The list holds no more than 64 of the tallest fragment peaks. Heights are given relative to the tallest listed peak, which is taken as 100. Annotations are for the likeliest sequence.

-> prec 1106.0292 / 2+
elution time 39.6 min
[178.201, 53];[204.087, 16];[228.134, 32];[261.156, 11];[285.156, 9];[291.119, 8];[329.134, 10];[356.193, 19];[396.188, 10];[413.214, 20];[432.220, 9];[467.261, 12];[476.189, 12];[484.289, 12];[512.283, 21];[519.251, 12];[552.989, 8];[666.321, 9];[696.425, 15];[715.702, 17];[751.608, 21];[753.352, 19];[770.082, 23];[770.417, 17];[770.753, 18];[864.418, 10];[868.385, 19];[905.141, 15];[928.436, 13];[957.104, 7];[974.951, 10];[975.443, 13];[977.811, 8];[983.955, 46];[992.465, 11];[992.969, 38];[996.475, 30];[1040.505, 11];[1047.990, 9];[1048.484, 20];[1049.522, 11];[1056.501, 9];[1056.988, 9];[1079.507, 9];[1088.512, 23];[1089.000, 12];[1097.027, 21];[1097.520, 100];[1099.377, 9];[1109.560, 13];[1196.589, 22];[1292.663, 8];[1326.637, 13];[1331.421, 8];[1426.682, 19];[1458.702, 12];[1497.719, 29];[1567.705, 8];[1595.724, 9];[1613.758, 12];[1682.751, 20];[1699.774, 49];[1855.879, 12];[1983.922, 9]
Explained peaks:
261.156	y2
432.220	y4
519.251	y5
666.321	y6
753.352	y7
868.385	y8
996.475	y9
1109.560	y10
1196.589	y11
1426.682	y13
1497.719	y14
1699.774	y16
1855.879	y18
928.436	y18 2+
1983.922	y19
992.465	y19 2+
1056.501	y20 2+
228.134	b2
356.193	b3
413.214	b4
512.283	b5
1458.702	b14
1595.724	y15-NH3
1682.751	y16-NH3
983.955	y19-NH3 2+
1047.990	y20-NH3 2+
396.188	b4-NH3
484.289	a5
1097.027	precursor-H2O 2+
1097.520	precursor-NH3 2+
285.156	QGV internal
1048.484	y20-NH3 2+ 13C
Sequence: VQQGVSDATESIKDSFSGNKN (high)
Formula: C91H147N27O37; Calculated mass: 2210.0451 Da; Mass error: -0.6 ppm; Matched intensity: 59%; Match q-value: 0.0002; Protein match: Uncharacterized protein (LOC112295848, A0A2K1IWY2); Protein positions: 181-201; Taxon: Physcomitrium patens; Order not shown by the fragments: S6-D7, T9-E10, G18-N19, K20-N21

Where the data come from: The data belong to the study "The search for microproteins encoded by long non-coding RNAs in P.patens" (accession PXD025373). The sample material stems from Physcomitrium patens. Conditions of this sample: material: gametophore; extract: endogenous peptides. No protease step here; the peptides were measured undigested. Instrument: Q Exactive HF (fragmentation by HCD).